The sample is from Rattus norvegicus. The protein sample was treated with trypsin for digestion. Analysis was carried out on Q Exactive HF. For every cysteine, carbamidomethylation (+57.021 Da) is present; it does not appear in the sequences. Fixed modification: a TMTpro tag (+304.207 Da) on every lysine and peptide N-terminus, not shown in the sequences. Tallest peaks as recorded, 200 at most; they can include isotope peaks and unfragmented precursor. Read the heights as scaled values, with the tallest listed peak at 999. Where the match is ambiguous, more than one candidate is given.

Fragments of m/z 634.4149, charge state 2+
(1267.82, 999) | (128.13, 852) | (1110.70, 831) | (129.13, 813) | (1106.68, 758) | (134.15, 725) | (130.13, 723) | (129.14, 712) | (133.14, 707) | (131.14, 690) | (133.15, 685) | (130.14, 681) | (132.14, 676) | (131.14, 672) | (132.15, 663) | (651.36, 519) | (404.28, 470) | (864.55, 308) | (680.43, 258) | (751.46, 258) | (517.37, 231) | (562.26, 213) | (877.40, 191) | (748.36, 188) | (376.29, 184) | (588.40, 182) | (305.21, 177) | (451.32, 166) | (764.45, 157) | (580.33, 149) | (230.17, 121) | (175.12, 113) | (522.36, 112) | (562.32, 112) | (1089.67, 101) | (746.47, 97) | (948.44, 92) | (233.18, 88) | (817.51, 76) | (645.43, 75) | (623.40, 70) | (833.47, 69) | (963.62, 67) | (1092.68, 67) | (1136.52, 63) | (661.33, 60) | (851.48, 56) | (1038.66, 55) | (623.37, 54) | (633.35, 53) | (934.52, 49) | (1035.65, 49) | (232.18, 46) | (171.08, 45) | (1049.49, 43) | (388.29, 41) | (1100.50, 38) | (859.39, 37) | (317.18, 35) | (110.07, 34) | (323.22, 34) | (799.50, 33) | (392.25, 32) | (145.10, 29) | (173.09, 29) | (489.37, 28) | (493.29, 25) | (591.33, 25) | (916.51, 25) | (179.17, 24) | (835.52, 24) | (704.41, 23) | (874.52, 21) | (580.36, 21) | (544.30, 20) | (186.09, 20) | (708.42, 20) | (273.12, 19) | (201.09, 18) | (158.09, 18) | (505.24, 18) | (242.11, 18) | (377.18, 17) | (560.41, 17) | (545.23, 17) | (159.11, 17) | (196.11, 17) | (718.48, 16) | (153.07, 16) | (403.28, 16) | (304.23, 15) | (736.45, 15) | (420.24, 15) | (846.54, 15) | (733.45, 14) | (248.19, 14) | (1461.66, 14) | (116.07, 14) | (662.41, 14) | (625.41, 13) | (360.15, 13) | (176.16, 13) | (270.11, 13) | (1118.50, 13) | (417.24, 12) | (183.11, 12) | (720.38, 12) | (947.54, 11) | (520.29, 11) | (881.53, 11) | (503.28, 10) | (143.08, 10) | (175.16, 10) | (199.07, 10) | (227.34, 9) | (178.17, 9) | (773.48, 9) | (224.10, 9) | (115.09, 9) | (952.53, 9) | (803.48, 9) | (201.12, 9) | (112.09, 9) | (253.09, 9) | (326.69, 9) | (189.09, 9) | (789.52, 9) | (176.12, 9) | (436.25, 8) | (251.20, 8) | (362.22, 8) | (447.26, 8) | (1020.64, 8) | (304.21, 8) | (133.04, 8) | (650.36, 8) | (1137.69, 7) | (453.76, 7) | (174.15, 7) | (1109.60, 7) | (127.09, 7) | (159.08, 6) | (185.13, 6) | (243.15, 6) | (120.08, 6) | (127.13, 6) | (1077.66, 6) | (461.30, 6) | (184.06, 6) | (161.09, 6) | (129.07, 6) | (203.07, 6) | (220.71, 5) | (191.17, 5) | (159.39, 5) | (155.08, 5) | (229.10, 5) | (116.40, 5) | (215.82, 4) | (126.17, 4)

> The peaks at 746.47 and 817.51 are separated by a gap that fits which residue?
The match is alanine (A): gap 71.04, residue mass 71.04.

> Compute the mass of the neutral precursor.
The m/z less the proton mass (1.00728), all multiplied by 2, is 1266.815 Da.

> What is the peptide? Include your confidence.
VIAGTAK
Conf.: confident, 99%
Close rivals: none

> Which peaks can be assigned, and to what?
1267.82 → precursor
128.13 → reporter ion
129.13 → reporter ion
134.15 → reporter ion
130.13 → reporter ion
129.14 → reporter ion
133.14 → reporter ion
131.14 → reporter ion
133.15 → reporter ion
130.14 → reporter ion
132.14 → reporter ion
131.14 → reporter ion
132.15 → reporter ion
404.28 → b1
864.55 → y6
680.43 → y4
751.46 → y5
517.37 → b2
376.29 → a1
588.40 → b3
305.21 → whole tag
451.32 → y1
522.36 → y2
746.47 → b5
817.51 → b6
645.43 → b4
623.40 → y3
799.50 → b6-H2O
489.37 → a2
560.41 → a3
718.48 → a5
846.54 → y6-H2O
733.45 → y5-H2O
662.41 → y4-H2O
625.41 → precursor-H2O++
789.52 → a6
127.13 → reporter ion

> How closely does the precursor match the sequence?
Compared with the calculated m/z (634.4151), the error amounts to -0.3 ppm.